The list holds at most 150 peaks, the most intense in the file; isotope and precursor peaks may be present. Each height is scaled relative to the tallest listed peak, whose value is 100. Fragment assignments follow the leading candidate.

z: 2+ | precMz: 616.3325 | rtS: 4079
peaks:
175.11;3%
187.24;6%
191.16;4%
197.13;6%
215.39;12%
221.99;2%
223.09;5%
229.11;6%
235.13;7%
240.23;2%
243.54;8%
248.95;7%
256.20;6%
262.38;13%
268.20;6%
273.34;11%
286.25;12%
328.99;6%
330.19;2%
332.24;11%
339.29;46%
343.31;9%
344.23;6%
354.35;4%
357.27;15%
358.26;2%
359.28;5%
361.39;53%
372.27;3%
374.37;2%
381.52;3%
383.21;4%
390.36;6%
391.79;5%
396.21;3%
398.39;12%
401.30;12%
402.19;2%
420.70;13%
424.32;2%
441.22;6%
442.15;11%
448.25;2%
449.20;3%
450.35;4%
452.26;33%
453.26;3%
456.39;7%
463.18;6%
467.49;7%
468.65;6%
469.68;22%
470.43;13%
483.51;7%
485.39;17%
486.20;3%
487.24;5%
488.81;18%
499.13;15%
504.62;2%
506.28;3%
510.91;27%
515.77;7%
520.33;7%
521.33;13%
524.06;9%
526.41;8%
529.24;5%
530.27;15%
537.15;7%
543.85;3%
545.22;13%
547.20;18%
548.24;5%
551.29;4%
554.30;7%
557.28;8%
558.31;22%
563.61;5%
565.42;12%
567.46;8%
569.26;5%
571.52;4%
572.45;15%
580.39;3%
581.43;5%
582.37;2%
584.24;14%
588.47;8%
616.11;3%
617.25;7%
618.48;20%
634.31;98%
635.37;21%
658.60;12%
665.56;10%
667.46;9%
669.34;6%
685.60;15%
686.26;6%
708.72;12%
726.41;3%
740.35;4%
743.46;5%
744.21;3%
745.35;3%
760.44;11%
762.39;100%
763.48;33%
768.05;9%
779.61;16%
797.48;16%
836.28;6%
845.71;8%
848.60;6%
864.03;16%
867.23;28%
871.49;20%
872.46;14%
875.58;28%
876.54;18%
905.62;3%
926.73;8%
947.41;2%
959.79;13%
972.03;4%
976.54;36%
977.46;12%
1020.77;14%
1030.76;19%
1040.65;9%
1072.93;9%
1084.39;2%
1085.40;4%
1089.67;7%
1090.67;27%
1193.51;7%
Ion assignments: y_5 762.39 | y_4 634.31 | y_2 361.39 | b_4-H2O 339.29 | y_7 976.54 | y_5 M+1 763.48 | b_5-H2O 452.26 | y_6 875.58 | y_4 M+1 635.37 | b_8 871.49 | y_3 547.20 | y_7^2 488.81 | y_6 M+1 876.54 | y_3-NH3 530.27 | b_4 357.27 | b_8 M+1 872.46 | y_7 M+1 977.46 | b_7-H2O 667.46 | y_8 1089.67 | b_3 256.20 | y_3 M+1 548.24 | y_3-H2O 529.24 | b_6-H2O 580.39 | b_5-H2O M+1 453.26 | y_1 175.11 | b_4 M+1 358.26
Proposed sequence: AAITIQSWWR
Conf.: 0.99
Modified residues: none | Theoretical neutral mass: 1230.6509 Da | Precursor mass error: -0.4 ppm | Intensity explained: 40% | Bonds covered: 8 of 9 | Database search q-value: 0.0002 | Precursor neutral mass: 1230.650 Da

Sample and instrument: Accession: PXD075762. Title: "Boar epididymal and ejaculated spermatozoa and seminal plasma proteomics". Sample: Sus scrofa domesticus. Recorded for this sample: strain: Pietrain; material: epididymal spermatozoa; health: mature fertile; fraction: gel band 15; extract: SDS extraction, SDS-PAGE in-gel tryptic digest. The digesting enzyme was trypsin. Run on LTQ Orbitrap Velos, fragmented with CID. Fragment m/z values are accurate only to about 0.5.